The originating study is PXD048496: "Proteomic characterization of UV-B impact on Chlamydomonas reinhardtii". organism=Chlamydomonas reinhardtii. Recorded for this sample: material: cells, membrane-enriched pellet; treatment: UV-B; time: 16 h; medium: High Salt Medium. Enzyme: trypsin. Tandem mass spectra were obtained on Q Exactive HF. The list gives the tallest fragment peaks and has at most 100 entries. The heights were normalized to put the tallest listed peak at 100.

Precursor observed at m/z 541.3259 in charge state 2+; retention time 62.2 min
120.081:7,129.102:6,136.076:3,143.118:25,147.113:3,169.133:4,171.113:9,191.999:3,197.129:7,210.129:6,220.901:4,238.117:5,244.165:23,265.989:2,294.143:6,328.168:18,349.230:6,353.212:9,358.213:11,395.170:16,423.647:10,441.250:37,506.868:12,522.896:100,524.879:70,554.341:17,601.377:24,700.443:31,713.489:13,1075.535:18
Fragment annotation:
y1 +K: 147.11
y2 +P: 244.17
y5 +MLL: 601.38
y6 +V: 700.44
b2 +GI: 171.11
y1-H2O: 129.10
a2: 143.12
internal-PVM: 328.17
internal-MLL: 358.21
internal-PVML: 441.25
internal-PVMLL: 554.34
Assignment: GINPVMLLPK
Est. probability: 99%
Monoisotopic mass: 1080.6365 Da; Explained intensity: 40%; Backbone bonds with an ion: 5 of 9; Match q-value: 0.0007; Protein match: Carbonic anhydrase (CAH3, Q39588); Protein positions: 228-237; Residues the ladder does not order: G1-I2, N3-P4, M6-L8